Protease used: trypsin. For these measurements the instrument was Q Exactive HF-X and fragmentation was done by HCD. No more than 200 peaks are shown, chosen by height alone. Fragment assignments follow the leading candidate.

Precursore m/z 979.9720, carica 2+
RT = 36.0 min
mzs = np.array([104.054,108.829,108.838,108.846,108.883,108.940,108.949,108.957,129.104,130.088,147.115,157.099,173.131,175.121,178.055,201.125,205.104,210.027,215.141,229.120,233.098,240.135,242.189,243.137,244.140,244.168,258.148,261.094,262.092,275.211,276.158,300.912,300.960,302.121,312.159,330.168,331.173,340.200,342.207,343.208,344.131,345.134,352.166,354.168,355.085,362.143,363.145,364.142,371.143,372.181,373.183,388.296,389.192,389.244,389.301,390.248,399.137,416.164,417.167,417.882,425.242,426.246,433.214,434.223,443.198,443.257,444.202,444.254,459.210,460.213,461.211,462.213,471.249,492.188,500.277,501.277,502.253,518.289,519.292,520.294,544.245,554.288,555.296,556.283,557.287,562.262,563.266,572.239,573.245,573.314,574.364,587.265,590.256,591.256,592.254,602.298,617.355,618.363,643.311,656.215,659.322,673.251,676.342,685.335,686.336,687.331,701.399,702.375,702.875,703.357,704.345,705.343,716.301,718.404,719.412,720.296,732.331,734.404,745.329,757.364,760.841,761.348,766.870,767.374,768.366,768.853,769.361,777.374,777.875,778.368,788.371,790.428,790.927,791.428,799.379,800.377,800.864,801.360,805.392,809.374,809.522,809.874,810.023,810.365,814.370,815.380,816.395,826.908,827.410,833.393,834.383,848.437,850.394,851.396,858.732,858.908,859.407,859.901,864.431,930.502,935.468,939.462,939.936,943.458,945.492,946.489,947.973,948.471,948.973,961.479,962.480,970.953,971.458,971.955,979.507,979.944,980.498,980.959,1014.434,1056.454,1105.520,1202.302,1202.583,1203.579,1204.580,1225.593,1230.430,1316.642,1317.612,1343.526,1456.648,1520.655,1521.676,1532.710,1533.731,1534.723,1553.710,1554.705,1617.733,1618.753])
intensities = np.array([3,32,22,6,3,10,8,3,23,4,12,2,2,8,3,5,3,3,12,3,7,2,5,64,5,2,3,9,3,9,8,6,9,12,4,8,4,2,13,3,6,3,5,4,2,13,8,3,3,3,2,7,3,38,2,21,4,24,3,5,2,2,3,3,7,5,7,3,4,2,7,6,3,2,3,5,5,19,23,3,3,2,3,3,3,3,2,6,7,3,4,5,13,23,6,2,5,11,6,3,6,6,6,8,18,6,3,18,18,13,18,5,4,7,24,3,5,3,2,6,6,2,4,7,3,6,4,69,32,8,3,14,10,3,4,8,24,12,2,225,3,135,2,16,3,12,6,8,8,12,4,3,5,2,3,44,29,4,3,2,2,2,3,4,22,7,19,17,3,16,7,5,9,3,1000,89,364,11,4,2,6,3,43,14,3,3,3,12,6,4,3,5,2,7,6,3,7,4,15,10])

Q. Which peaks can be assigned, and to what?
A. imm M (104.054), y1-H2O (129.104), y1-NH3 (130.088), y1 (147.115), int EV-CO (201.125), a2 (215.141), int EV (229.120), int LK (242.189), b2 (243.137), b2 13C (244.140), y2 (275.211), int PGM[+15.9949] (302.121), b3 (342.207), b3 13C (343.208), y3 (388.296), y3 13C (389.301), int PGM[+15.9949]N (416.164), int PGM[+15.9949]N 13C (417.167), y5 (574.364), b6 (643.311), int PGM[+15.9949]NPC[+57.0215] (673.251), y12(2+) (732.331), y6 (734.404), b7 (757.364), y13(2+) (760.841), y13(2+) 13C (761.348), y14-CH4SO(2+) (777.374), y14-CH4SO(2+) 13C (777.875), y14-H2O(2+) (800.377), y14-NH3(2+) (800.864), y14-NH3(2+) 13C (801.360), y14(2+) (809.374), y14(2+) 13C (809.874), y15-CH4SO(2+) (826.908), y15-CH4SO(2+) 13C (827.410), y7 (848.437), y15-NH3(2+) (850.394), y15(2+) (858.908), y15(2+) 13C (859.407), y15(2+) 13C2 (859.901), y8 (945.492), y8 13C (946.489), precursor-CH4SO(2+) (947.973), precursor-CH4SO(2+) 13C (948.471), precursor-CH4SO(2+) 13C2 (948.973), precursor-H2O(2+) (970.953), precursor-NH3(2+) (971.458), precursor-NH3(2+) 13C (971.955), b9 (1014.434), y9 (1105.520), y10 (1202.583), y10 13C (1203.579), y10 13C2 (1204.580), y11 (1316.642), y14 (1617.733)

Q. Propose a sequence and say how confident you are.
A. LEVPGM[+15.9949]NPC[+57.0215]PNC[+57.0215]GELKK, probability 99%

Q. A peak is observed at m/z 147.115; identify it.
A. The peak at m/z 147.115 is assigned to y1, which represents the last residue (K), charge 1+.